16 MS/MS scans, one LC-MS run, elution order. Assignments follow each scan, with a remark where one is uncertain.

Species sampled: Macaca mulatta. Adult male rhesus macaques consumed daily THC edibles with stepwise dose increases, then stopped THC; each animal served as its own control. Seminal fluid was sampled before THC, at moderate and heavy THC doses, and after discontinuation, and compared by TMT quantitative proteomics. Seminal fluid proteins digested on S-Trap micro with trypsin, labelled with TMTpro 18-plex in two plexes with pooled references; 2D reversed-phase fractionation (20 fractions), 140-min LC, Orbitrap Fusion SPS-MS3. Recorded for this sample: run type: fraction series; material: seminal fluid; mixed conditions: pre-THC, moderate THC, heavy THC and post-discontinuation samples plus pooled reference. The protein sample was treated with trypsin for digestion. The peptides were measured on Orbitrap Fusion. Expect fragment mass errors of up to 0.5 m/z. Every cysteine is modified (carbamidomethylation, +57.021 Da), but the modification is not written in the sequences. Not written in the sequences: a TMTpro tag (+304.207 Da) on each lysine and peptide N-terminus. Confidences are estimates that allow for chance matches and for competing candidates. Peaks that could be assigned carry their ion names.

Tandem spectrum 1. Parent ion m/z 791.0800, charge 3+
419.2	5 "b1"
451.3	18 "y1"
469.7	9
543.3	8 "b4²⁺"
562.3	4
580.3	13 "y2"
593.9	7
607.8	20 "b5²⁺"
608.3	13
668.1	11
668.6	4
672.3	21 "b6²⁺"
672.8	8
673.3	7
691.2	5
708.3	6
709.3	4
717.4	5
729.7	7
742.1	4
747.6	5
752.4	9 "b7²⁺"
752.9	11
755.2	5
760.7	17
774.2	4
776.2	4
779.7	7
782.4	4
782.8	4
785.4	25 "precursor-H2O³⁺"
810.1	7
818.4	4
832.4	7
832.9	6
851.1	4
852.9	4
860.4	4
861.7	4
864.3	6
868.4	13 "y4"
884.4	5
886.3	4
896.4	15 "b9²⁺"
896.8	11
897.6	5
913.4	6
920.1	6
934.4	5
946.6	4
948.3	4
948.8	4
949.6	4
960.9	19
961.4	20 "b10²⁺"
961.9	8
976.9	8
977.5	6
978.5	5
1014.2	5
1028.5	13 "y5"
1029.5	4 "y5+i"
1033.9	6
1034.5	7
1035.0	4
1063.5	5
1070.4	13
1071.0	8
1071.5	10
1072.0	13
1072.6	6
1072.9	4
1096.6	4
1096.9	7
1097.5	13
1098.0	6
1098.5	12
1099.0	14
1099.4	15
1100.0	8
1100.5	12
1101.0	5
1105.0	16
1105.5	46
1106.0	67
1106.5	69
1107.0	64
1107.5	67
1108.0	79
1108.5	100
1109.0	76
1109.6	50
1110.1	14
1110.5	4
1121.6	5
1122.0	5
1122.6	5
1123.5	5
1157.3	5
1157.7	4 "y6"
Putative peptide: NSKFEECCQEK (0.90)
Chemical formula: C82[13C]21H166N20[15N]6O32S2; Mass error: +2.2 ppm; Bond coverage: 7 of 10; Taxon: Macaca mulatta

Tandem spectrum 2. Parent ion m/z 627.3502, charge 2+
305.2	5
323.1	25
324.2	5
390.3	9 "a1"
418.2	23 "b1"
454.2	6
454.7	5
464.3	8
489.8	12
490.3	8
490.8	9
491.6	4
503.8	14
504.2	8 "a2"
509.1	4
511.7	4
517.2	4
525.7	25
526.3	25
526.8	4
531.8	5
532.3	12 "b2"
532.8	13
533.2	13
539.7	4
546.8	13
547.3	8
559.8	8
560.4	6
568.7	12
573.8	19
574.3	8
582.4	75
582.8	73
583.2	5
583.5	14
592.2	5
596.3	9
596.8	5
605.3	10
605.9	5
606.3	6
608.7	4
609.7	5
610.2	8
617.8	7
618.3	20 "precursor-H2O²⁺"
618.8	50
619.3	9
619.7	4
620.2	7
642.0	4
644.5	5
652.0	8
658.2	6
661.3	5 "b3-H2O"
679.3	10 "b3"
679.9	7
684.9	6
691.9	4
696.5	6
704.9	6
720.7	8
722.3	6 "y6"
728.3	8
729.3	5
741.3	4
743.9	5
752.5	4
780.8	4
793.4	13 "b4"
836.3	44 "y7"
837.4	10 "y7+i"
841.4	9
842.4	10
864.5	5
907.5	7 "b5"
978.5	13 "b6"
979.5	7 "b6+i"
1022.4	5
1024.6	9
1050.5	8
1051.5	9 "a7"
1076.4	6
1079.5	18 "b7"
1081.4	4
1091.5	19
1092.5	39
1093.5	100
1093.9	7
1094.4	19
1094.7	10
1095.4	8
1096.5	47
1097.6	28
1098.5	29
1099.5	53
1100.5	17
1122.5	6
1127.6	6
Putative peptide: INFNNATR (0.90)
Chemical formula: C48[13C]7H89N15[15N]2O16; Mass error: +0.8 ppm; Bond coverage: 7 of 7

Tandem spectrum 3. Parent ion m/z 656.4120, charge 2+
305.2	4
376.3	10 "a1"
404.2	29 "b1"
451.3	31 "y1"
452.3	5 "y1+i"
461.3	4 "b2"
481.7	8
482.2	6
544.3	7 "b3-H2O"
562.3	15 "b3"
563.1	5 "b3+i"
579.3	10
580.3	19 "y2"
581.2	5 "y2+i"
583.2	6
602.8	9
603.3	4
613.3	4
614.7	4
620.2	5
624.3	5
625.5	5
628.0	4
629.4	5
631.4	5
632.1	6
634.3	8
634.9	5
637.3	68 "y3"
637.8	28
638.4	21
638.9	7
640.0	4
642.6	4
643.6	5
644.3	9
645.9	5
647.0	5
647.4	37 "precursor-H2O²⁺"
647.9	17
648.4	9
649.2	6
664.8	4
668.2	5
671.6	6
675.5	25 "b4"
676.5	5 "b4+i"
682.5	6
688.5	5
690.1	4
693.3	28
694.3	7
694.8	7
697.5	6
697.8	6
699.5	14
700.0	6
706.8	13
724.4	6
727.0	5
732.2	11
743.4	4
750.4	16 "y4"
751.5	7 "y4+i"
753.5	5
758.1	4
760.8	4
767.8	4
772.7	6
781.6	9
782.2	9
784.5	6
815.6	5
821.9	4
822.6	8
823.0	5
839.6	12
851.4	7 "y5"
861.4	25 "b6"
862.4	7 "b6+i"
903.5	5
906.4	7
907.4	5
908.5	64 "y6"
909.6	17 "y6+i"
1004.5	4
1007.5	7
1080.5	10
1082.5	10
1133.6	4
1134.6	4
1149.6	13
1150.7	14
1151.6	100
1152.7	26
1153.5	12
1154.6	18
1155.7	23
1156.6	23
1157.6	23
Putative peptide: VGTLGEK (0.99)
Chemical formula: C46[13C]14H104N10[15N]4O17; Mass error: +3.0 ppm; Bond coverage: 6 of 6; Taxon: Macaca mulatta

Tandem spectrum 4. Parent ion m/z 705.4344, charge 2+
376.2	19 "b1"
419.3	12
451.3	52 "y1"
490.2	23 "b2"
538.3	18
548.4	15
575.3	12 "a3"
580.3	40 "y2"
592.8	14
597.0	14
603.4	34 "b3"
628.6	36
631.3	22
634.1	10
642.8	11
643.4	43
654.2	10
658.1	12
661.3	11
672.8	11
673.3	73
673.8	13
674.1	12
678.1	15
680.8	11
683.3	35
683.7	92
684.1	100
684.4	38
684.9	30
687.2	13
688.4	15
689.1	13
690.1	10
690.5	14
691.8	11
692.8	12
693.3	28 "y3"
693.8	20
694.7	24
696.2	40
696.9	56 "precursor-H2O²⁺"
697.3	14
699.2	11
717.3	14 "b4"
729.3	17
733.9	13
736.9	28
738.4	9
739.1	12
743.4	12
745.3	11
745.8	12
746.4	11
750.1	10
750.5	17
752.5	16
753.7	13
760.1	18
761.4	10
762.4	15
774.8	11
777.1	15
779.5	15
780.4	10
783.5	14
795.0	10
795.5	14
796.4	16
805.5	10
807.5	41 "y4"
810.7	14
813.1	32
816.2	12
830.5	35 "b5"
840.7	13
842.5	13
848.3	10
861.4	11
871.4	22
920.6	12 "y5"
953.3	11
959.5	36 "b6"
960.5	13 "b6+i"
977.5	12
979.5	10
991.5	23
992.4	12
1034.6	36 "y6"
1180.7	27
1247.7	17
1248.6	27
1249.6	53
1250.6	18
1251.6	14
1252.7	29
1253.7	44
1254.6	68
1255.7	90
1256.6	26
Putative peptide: ANINIEK (0.75); or something else (0.25)

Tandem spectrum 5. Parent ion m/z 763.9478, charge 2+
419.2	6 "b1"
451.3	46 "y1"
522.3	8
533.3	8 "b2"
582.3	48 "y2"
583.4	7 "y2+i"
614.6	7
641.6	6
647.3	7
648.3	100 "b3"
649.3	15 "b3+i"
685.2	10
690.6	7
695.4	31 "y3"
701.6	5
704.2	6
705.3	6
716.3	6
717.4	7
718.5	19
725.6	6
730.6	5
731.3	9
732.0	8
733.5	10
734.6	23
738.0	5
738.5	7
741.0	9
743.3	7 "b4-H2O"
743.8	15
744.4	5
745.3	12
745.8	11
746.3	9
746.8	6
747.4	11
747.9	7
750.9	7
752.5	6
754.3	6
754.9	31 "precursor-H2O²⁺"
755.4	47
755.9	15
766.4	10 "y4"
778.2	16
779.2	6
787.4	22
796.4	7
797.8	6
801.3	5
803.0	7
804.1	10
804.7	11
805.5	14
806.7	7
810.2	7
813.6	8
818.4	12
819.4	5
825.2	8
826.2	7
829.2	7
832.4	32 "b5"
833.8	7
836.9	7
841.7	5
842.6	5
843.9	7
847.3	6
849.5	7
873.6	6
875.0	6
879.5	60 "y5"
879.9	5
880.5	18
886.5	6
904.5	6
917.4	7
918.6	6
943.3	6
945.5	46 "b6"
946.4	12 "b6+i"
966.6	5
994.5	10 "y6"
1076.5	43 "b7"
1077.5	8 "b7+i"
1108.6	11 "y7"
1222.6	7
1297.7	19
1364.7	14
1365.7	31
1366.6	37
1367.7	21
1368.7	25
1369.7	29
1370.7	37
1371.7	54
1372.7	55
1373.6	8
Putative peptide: NNDIALMK (0.99)
Chemical formula: C54[13C]14H117N13[15N]4O19S; Mass error: +1.8 ppm; Bond coverage: 7 of 7

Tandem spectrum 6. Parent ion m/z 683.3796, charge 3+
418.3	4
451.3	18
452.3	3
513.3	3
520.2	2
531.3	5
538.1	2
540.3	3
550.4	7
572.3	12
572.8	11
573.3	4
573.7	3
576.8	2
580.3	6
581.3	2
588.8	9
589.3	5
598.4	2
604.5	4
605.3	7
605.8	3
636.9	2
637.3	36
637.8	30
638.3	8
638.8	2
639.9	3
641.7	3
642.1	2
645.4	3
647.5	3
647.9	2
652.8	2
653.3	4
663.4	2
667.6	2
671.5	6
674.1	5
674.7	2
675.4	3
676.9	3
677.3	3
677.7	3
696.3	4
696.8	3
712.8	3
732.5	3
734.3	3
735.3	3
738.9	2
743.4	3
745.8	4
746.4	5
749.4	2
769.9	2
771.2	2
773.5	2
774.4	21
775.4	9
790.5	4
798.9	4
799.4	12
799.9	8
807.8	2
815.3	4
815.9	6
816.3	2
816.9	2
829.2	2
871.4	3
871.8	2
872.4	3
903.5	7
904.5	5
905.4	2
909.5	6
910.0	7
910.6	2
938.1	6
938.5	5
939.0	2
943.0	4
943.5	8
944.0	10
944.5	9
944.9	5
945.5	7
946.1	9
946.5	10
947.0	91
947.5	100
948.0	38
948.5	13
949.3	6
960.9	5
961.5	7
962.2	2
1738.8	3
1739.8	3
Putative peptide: no reliable match

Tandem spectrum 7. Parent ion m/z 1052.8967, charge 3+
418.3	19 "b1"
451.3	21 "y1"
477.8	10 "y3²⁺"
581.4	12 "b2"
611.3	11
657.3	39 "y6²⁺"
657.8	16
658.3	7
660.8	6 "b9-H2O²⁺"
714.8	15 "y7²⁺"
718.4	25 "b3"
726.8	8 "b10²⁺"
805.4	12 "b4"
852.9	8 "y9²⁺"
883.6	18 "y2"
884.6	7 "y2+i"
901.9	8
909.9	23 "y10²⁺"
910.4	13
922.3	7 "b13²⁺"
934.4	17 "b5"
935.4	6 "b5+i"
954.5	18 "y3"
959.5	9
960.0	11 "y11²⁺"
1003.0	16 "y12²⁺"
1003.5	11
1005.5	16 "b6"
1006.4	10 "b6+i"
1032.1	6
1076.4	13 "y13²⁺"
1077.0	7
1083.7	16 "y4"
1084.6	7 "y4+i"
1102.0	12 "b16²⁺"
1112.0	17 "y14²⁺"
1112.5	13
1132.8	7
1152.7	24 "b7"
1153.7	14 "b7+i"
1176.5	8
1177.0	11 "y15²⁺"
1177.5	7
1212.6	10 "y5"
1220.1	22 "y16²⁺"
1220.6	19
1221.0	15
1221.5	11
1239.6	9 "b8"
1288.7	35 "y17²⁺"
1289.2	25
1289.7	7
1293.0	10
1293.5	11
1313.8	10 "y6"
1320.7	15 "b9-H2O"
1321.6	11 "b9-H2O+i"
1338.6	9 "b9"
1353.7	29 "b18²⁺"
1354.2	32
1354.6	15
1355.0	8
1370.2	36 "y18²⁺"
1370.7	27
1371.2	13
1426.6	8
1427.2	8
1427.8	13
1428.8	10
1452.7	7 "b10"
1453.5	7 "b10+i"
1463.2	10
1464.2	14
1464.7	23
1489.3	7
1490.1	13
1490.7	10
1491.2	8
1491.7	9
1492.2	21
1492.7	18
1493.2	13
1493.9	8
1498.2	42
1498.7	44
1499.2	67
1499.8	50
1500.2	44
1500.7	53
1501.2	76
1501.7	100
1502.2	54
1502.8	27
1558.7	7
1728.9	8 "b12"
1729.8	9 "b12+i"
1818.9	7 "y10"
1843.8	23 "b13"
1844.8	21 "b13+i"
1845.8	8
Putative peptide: LYHSEAFSVNFEDTEEAKK (0.99)
Chemical formula: C124[13C]21H221N27[15N]6O44; Mass error: +2.7 ppm; Bond coverage: 17 of 18

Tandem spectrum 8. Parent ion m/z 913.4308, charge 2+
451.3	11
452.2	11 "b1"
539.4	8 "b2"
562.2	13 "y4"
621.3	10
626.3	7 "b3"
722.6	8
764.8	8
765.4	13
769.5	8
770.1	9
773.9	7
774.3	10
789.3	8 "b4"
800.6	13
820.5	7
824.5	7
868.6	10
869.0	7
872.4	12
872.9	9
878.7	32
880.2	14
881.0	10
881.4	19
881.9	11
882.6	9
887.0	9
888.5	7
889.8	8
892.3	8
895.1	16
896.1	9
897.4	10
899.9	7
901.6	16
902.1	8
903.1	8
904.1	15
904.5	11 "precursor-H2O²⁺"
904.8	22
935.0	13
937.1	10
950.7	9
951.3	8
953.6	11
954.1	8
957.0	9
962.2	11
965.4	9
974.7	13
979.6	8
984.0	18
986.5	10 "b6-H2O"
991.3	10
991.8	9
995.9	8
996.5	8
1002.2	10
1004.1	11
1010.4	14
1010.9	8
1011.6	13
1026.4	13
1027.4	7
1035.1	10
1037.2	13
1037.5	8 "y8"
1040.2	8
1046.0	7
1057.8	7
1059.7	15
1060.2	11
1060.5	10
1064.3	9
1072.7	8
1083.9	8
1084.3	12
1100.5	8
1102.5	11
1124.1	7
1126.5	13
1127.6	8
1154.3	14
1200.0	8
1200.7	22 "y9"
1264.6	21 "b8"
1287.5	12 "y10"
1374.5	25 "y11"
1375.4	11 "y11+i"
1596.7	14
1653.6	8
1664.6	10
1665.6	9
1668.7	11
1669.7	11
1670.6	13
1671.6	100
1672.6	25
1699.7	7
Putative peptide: FSSYSQMENWSR (0.90)
Chemical formula: C74[13C]7H117N19[15N]2O25S; Mass error: +2.4 ppm; Bond coverage: 5 of 11; Taxon: Macaca mulatta

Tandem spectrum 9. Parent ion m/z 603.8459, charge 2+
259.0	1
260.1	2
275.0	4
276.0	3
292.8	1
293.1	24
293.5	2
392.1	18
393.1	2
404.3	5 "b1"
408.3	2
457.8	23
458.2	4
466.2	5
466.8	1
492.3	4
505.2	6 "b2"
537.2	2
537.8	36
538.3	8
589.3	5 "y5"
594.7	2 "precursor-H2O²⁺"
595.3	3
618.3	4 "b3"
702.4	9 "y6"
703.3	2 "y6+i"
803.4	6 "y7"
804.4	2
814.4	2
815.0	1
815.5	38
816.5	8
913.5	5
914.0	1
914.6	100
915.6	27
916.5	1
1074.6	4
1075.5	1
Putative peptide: VTLGENNR (0.60); or something else (0.40)

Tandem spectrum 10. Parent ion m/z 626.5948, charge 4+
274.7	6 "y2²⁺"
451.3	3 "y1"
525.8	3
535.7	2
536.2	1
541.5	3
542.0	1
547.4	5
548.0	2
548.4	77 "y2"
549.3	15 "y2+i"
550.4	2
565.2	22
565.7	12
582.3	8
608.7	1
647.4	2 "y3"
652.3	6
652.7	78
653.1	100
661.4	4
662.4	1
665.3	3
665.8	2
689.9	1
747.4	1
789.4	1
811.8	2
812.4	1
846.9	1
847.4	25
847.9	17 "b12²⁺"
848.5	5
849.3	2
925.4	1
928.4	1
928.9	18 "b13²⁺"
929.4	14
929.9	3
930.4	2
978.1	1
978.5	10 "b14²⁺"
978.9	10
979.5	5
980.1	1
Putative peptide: RPCFSALELDEAYVPK (0.90)
Chemical formula: C101[13C]14H181N23[15N]4O32S; Mass error: +2.5 ppm; Bond coverage: 4 of 15

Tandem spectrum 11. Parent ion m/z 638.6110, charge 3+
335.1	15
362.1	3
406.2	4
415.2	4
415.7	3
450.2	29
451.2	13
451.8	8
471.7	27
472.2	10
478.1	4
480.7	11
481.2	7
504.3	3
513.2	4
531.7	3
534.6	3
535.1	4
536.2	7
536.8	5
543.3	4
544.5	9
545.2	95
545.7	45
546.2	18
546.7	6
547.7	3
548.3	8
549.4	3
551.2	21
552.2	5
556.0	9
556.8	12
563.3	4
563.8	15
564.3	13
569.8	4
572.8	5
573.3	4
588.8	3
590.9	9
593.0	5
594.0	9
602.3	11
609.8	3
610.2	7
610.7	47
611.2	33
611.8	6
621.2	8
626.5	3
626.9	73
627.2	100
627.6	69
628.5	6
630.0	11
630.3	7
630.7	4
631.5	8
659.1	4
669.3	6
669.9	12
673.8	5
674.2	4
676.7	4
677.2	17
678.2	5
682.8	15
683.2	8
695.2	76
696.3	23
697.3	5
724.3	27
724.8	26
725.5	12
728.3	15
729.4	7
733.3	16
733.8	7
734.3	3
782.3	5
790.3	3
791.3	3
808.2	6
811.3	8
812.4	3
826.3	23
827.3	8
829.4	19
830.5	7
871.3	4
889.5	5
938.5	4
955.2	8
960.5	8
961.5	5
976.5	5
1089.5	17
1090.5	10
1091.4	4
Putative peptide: no confident match

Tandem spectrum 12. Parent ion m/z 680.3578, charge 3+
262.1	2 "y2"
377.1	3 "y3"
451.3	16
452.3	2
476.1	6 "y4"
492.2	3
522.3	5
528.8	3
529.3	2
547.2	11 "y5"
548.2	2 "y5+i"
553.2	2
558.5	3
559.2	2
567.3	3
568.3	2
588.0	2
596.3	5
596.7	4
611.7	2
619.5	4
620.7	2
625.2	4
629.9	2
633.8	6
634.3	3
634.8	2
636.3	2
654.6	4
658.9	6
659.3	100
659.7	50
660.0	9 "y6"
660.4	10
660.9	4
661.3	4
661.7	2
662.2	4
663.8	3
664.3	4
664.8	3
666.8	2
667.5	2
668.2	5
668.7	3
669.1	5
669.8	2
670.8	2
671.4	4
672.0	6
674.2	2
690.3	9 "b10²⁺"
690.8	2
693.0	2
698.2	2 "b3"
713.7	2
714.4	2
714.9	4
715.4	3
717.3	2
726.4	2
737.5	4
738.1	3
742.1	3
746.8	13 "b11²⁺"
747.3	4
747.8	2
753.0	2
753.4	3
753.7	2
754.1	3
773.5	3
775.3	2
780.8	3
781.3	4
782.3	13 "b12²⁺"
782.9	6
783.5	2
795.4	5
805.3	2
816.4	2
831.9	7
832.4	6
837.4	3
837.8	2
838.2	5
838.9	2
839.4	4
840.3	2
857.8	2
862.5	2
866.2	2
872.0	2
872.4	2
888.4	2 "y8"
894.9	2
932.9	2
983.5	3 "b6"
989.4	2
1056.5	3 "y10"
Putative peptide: YVMGNNPADLLAVDSR (0.90)
Chemical formula: C82[13C]7H144N22[15N]2O28S; Mass error: +1.8 ppm; Bond coverage: 8 of 15

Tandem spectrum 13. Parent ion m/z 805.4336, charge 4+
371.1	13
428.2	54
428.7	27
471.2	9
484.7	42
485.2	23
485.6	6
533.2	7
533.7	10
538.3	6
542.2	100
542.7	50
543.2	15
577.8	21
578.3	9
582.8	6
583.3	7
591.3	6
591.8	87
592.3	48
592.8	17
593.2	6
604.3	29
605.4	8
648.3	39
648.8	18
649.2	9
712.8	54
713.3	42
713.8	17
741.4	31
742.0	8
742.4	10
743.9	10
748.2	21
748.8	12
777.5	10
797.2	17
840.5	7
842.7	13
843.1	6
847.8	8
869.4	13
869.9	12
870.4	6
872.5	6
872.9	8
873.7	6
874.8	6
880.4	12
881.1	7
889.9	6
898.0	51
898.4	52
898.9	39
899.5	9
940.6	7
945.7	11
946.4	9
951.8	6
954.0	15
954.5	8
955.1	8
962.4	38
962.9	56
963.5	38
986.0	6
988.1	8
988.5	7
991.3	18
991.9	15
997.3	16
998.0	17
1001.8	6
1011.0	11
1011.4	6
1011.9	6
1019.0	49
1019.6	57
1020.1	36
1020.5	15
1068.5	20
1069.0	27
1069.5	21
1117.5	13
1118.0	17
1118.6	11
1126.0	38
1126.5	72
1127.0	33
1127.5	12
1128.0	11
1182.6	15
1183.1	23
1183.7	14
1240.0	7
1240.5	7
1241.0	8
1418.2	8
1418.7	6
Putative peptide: no confident match

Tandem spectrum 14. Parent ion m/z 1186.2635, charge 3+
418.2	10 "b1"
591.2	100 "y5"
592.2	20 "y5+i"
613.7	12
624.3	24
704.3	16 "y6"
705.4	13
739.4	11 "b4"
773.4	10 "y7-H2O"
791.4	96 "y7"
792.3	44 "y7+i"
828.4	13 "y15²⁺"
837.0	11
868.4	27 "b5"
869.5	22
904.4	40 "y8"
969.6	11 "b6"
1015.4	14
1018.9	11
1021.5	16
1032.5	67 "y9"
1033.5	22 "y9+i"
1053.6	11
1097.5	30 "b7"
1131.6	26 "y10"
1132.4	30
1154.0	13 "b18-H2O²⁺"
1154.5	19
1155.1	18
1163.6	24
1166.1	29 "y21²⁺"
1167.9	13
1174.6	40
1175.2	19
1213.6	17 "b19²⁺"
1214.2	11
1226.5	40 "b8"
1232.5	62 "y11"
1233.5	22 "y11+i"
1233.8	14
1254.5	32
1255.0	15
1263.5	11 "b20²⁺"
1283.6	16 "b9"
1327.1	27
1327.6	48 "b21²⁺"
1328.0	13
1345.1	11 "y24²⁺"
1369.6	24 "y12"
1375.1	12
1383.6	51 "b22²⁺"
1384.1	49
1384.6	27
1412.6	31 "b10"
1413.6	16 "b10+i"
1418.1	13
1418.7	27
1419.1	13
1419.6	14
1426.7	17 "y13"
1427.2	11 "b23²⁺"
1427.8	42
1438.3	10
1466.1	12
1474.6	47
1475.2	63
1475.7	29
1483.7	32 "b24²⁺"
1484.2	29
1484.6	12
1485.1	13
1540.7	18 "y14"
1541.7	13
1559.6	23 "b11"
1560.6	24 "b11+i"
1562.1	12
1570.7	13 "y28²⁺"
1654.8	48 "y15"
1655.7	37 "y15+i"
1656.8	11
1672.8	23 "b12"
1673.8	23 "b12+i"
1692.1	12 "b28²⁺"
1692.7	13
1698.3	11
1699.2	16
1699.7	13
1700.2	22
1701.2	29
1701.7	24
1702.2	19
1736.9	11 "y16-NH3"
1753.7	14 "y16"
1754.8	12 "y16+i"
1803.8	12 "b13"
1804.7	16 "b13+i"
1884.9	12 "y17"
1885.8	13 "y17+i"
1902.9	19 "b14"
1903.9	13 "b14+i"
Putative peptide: LTGYETQEGEFLMVNNGHTVQISLPSTMR (0.99)
Chemical formula: C148[13C]7H247N39[15N]2O50S2; Mass error: +0.7 ppm; Bond coverage: 23 of 28; Taxon: Macaca mulatta

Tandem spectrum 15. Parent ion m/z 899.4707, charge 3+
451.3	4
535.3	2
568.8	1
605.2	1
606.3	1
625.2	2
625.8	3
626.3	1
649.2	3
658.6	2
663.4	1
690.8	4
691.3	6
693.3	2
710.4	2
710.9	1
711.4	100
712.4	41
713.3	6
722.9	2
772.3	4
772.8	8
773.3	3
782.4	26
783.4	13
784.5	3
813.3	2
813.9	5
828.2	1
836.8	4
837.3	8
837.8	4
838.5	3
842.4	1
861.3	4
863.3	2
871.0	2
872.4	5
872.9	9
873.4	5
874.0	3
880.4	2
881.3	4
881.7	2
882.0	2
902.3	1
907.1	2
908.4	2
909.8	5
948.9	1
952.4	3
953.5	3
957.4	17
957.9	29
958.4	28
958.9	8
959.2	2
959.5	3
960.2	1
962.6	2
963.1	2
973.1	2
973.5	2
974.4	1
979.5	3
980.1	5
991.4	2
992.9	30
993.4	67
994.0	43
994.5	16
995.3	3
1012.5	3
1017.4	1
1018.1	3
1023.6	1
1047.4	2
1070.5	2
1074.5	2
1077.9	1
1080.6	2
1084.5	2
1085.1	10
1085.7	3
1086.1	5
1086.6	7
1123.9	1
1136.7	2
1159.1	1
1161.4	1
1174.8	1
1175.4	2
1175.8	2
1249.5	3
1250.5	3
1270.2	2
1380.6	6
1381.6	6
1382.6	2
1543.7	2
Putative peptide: unassigned

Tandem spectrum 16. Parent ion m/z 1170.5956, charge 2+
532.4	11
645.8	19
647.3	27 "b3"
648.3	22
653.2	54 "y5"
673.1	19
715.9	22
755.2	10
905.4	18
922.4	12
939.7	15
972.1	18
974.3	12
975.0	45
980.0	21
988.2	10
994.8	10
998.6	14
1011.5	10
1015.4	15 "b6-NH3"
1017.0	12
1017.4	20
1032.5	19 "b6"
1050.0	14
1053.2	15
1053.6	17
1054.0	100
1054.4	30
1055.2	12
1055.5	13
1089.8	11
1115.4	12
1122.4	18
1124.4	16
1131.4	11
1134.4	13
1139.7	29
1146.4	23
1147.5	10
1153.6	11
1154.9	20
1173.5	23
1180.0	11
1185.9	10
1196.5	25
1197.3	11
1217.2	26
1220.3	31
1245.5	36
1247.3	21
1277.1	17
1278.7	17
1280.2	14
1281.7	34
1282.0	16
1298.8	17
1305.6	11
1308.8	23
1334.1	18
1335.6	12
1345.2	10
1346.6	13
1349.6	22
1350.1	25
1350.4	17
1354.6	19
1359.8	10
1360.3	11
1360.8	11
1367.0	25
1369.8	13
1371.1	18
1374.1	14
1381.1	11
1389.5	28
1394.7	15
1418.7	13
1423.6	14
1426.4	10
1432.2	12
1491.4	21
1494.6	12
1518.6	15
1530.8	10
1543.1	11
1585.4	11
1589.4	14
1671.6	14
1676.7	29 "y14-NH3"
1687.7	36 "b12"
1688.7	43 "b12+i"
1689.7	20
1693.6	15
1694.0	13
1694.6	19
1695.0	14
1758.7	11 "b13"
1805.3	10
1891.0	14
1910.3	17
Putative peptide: NLDQEQLSQVLDAMFER (0.90)
Chemical formula: C94[13C]7H163N25[15N]2O34S; Mass error: +0.6 ppm; Bond coverage: 4 of 16